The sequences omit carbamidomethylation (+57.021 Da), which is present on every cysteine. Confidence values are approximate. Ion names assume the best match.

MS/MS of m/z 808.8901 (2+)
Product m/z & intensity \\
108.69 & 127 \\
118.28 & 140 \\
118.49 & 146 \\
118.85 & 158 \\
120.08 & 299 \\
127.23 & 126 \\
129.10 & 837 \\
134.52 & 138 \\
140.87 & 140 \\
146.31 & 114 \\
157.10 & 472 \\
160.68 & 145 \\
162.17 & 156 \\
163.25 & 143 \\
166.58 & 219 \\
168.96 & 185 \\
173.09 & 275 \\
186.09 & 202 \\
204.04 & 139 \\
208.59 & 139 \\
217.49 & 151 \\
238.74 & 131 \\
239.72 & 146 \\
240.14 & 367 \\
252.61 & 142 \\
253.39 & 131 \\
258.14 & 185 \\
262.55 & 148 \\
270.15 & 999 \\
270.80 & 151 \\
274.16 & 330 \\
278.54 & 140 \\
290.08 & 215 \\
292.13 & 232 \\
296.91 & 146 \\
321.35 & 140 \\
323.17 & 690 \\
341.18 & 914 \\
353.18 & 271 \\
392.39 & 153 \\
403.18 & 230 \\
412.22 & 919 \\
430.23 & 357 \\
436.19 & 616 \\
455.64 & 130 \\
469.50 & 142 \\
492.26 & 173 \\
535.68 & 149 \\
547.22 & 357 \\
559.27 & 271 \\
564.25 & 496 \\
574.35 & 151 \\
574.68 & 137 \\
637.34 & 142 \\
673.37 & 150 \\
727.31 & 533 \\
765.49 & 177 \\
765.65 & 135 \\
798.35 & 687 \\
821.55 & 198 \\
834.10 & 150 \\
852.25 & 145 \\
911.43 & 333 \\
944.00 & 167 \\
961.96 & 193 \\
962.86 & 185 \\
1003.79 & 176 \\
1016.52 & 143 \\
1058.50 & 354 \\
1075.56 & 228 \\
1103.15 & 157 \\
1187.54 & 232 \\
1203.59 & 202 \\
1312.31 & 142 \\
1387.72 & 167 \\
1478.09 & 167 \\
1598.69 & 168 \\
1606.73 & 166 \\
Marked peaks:
* 436.19 = y_3
* 564.25 = y_4
* 727.31 = y_5
* 798.35 = y_6
* 911.43 = y_7
* 1058.50 = y_8
* 1187.54 = y_9
* 157.10 = b_1
* 258.14 = b_2
* 430.23 = b_4
* 559.27 = b_5
* 547.22 = y_4-NH3
* 240.14 = b_2-H2O
* 341.18 = b_3-H2O
* 412.22 = b_4-H2O
* 129.10 = a_1
* 173.09 = internal TA
* 290.08 = internal CE
* 292.13 = internal YQ
* 403.18 = internal TTAE
* 120.08 = imm. F
Leading candidate: [Carbamyl]-LTTAEFLAYQCEK (99%)
Calculated mass: 1615.7552 Da | Error: +6.5 ppm | Explained intensity: 47% | Bonds covered: 9 of 12

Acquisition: The sample is from Homo sapiens. Conditions of this sample: clinical group: histologically normal; time: adult; material: kidney; extract: basic reversed-phase peptide fractionation; method: basic reversed-phase fractionation, LTQ Orbitrap Velos; fraction: 22. Ions fragmented via HCD.